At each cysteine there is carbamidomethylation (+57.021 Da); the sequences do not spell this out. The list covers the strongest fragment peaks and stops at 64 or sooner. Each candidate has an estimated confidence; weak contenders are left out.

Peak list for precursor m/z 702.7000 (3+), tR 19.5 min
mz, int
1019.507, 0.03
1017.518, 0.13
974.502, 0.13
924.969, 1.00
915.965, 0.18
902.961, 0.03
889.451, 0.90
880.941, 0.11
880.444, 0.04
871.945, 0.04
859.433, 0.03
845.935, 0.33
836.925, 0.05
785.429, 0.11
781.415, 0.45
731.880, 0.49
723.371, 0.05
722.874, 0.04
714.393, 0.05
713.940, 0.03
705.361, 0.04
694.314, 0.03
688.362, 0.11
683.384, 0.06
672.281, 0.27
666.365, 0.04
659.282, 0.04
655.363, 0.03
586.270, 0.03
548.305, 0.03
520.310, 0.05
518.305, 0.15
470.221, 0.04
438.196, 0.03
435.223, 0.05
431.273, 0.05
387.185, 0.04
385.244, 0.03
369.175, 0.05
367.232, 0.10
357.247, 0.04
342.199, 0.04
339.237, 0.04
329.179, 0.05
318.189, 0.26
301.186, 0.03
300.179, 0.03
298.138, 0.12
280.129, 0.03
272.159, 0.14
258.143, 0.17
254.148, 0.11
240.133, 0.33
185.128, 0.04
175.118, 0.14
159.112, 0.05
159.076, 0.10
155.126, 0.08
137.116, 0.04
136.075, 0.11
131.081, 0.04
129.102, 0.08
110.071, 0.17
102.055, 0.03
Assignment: ASVASEVSTTSSTSKPPTGRR - 90%
Molecular formula: C85H148N28O34
Monoisotopic mass: 2105.0713 Da
Error: +3.3 ppm
Observed mass: 2105.078 Da
Order not shown by the fragments: A1-S2, T9-K15, P16-R20
Peaks accounted for:
175.118	y(1)
683.384	y(6)
342.199	y(6)^2+
688.362	y(13)^2+
731.880	y(14)^2+
781.415	y(15)^2+
845.935	y(16)^2+
889.451	y(17)^2+
924.969	y(18)^2+
974.502	y(19)^2+
159.076	b(2)
258.143	b(3)
329.179	b(4)
666.365	y(6)-NH3
722.874	y(14)-H2O^2+
723.371	y(14)-NH3^2+
836.925	y(16)-H2O^2+
880.444	y(17)-H2O^2+
880.941	y(17)-NH3^2+
915.965	y(18)-H2O^2+
240.133	b(3)-H2O
131.081	a(2)
301.186	a(4)
387.185	int. VASE
102.055	E immonium

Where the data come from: In terms of species, the sample is from Homo sapiens. Conditions of this sample: strain: HEK293; material: cells; extract: total proteome; method: SILAC labelling; fraction: 11. Digestion: trypsin. Peptide fragmentation: HCD.